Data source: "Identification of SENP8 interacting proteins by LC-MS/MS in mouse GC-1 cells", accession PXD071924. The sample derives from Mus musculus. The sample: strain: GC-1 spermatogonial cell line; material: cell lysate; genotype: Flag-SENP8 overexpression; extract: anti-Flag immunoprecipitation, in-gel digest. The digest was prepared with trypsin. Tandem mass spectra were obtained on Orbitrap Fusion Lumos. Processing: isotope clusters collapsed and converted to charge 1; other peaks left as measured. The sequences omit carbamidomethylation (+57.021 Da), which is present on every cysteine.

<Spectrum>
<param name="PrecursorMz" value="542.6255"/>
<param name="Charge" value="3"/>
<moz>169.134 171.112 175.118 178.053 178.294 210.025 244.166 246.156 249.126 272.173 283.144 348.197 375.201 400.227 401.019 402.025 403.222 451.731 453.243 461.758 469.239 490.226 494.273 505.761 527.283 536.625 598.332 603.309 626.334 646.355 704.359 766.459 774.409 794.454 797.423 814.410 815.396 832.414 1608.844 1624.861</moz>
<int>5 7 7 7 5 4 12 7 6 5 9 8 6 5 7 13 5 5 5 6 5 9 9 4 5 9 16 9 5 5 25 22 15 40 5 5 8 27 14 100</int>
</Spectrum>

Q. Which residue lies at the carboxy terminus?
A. That is arginine (R).

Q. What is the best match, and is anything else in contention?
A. {"SRKPEPVQTLDEAR": "near certain"}

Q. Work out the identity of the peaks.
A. 175.118 y1, 246.156 y2, 348.197 b6²⁺, 375.201 y3, 453.243 b8-NH3²⁺, 461.758 b8²⁺, 490.226 y4, 505.761 y9-H2O²⁺, 536.625 precursor-H2O³⁺, 598.332 b5, 603.309 y5, 626.334 b11²⁺, 704.359 y6, 766.459 a7, 794.454 b7, 814.410 y7-H2O, 815.396 y7-NH3, 832.414 y7

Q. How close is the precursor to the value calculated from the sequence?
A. By calculation the m/z is 542.6250, which means an error of +0.9 ppm.

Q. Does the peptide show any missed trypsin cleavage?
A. 1 missed: after R2.

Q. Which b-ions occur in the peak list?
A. b5, b6, b7, b8 and b11.